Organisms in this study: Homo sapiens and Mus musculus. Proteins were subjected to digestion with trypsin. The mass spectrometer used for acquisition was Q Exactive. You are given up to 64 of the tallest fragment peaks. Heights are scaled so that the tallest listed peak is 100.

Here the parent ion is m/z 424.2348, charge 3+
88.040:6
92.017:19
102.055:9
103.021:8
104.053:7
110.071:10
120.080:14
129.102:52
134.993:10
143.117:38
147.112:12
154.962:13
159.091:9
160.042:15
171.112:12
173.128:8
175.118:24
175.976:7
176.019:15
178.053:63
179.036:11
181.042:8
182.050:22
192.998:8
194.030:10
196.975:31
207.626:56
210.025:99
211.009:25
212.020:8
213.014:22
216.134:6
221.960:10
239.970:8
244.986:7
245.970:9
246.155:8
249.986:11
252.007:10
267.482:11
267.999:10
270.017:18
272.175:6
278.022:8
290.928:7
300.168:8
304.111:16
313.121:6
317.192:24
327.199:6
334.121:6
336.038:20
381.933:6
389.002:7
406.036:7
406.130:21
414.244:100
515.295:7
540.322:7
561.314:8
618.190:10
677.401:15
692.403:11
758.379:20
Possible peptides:
* SKWLAGDVPAAR, high
Mods: none
Elemental formula: C57H91N17O16
Calculated mass: 1269.6830 Da
Error: -0.3 ppm
Explained intensity: 25%
Bond coverage: 7 of 11
Observed mass: 1269.683 Da
Annotation:
  88.040 imm D
  159.091 imm W
  175.118 y1
  207.626 y4 2+
  216.134 b2
  246.155 y2
  300.168 y3-NH3
  317.192 y3
  414.244 y4
  515.295 b4
  758.379 b7